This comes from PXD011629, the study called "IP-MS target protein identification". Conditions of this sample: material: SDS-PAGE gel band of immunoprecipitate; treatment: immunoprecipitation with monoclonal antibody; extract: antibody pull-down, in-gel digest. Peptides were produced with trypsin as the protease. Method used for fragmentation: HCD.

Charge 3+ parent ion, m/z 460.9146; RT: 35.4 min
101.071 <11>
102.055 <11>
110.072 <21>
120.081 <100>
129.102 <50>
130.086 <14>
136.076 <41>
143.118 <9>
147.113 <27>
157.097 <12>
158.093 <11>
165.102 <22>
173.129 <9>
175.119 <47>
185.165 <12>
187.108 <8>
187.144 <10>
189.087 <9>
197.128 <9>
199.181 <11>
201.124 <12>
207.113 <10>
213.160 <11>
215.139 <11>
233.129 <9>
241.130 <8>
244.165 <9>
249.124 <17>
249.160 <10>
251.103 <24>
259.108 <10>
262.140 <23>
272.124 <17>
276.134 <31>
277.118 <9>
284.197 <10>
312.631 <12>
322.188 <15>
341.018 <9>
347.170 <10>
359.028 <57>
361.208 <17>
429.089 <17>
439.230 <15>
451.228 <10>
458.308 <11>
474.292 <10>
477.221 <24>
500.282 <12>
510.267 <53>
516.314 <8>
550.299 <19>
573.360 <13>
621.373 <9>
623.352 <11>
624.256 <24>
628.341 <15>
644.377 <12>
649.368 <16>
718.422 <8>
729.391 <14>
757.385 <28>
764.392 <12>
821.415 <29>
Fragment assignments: 147.113 = y1, 262.140 = y2, 361.208 = y3, 474.292 = y4, 573.360 = y5, 477.221 = b4, 624.256 = b5, 312.631 = b5++, 129.102 = y1-H2O, 130.086 = y1-NH3, 101.071 = Imm-Q, 110.072 = Imm-H
Candidate: NHPQM(ox)IAVLVDK, 0.99
Chemical formula: C60H101N17O18S
Mass error: -0.8 ppm
Explained intensity: 21%
Bonds covered: 7 of 11
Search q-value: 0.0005
Source protein: Nuclear cap-binding protein subunit 1 (NCBP1, Q09161)
Location: 596-607
Order taken from the database: N1-Q4, I6-A7